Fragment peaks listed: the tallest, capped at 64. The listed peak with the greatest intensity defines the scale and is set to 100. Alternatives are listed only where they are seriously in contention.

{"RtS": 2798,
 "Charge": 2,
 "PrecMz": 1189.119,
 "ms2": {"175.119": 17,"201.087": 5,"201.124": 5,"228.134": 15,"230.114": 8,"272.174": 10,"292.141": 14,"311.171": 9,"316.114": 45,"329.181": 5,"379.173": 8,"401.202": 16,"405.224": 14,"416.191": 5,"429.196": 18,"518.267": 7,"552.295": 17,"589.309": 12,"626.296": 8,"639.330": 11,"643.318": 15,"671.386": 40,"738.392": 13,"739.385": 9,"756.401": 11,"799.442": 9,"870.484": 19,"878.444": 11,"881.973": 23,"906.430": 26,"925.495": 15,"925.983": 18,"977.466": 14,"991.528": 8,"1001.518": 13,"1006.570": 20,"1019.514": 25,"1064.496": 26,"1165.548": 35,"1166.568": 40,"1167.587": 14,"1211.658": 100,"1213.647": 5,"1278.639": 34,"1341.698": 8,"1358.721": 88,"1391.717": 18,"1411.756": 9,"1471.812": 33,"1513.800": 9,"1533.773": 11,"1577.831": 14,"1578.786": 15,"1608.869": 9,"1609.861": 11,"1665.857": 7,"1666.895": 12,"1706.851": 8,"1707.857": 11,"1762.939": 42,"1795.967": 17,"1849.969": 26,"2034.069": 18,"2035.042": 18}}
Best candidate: AEDIVSPGHIFPLMAQPGGTLAR
Reliability: 0.99
Alternatives: n/a
Monoisotopic mass: 2376.2260 Da
Backbone bonds with an ion: 14 of 22
Peaks accounted for:
175.119,y1
201.087,b2
292.141,int. PGH
316.114,b3
329.181,int. GGTL
379.173,int. SPGH
401.202,a4
405.224,int. PGHI
429.196,b4
552.295,int. PGHIF
671.386,y7
799.442,y8
870.484,y9
881.973,y17++
906.430,b9
925.495,y18++
1001.518,y10
1019.514,b10
1166.568,b11
1211.658,y12
1341.698,y13-NH3
1358.721,y13
1471.812,y14
1578.786,b15
1608.869,y15
1609.861,y15 M+1
1706.851,b16
1707.857,b16 M+1
1762.939,y17
1849.969,y18

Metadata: Peptides were produced with trypsin as the protease. The mass spectrometer was Q Exactive.